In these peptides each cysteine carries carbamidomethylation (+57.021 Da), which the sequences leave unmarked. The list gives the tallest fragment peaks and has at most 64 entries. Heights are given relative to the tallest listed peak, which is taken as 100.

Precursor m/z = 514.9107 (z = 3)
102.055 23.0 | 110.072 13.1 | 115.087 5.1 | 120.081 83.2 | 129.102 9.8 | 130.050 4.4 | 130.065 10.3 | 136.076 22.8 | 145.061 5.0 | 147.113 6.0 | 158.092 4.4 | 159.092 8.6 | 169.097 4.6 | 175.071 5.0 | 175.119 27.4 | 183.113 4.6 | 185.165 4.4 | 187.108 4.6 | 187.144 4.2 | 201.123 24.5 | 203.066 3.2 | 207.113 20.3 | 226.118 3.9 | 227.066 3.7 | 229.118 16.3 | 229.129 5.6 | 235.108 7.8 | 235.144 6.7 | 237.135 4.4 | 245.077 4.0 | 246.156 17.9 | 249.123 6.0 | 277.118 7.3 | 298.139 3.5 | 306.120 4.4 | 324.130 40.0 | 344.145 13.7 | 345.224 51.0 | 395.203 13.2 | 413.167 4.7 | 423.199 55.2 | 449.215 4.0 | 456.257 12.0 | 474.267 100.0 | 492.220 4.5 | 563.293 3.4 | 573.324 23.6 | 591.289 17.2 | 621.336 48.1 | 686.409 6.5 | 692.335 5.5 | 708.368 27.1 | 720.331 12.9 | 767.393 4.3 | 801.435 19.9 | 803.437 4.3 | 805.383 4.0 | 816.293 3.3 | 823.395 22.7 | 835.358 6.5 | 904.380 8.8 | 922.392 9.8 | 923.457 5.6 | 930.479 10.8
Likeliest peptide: GEHVPAEDSFEVAR (secure)
Formula: C66H99N19O24
Calculated monoisotopic mass: 1541.7110 Da
Protein match: Actin-related protein 3 (LOC107830075, A0A1S4DI60)
Location: 222-235
Peak identities: y1 at 175.12, y2 at 246.16, y3 at 345.22, y4 at 474.27, y5 at 621.34, y6 at 708.37, y7 at 823.40, b3 at 324.13, b4 at 423.20, b6 at 591.29, b7 at 720.33, b8 at 835.36, b9 at 922.39, y1-NH3 at 158.09, y2-NH3 at 229.13, y4-H2O at 456.26, y7-H2O at 805.38, b3-H2O at 306.12, b9-H2O at 904.38, a4 at 395.20, a6 at 563.29, a7 at 692.34, int. PA at 169.10, int. DS-CO at 175.07, int. EV-CO at 201.12, int. DS at 203.07, int. SF-CO at 207.11, int. ED-H2O at 227.07, int. EV at 229.12, int. SF at 235.11, int. HV at 237.14, int. ED at 245.08, int. FE-CO at 249.12, int. FE at 277.12, int. PAE at 298.14, int. PAED at 413.17, Imm-E at 102.06, Imm-H at 110.07, Imm-F at 120.08

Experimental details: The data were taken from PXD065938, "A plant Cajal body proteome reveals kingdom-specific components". Taxonomy: Nicotiana benthamiana. Sample details: material: leaf; extract: streptavidin-enriched biotinylated proteins; treatment: biotin labelling; method: Q Exactive HF, top7; pooled peak list. Proteins were proteolysed with trypsin. These are deconvoluted peaks, so an ion of higher charge, the precursor included, can appear at its 1+ m/z.